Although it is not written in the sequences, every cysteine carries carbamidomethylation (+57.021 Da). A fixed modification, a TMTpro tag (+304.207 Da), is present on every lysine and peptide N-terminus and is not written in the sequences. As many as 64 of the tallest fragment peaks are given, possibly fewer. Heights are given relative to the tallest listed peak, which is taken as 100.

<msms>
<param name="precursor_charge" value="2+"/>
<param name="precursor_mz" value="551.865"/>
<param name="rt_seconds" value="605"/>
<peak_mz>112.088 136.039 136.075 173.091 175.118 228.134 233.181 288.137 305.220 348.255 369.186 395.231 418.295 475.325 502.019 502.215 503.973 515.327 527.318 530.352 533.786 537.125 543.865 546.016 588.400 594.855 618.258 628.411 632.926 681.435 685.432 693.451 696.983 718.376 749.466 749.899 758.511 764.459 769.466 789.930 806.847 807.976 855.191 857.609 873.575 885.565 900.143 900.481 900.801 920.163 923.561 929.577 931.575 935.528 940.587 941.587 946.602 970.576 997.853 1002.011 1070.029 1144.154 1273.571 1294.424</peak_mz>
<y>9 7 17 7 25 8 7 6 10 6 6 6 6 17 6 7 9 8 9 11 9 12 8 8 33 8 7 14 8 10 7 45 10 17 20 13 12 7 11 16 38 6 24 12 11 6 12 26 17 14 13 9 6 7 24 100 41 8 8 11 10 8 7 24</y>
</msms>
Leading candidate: LGILGLGR (prob. 0.65); LLGGLAVR (prob. 0.05)
The evidence is split between these peptides.
Neutral mass: 1101.715 Da
Peak annotations, taking the likeliest candidate: 175.12 [y1 +R]; 515.33 [y5]; 628.41 [y6 +I]; 685.43 [y7 +G]; 418.30 [b1 +L]; 588.40 [b3 +GI]; 758.51 [b5 +LG]; 112.09 [R-NH3 immonium]

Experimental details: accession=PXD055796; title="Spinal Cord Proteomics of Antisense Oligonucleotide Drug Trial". Source organism: Homo sapiens. Sample details: run type: fraction series; material: spinal cord tissue; extract: high-pH reversed-phase peptide fraction; fraction: 43. Protein digestion was performed with trypsin. Fragmentation: HCD; instrument: Orbitrap Astral.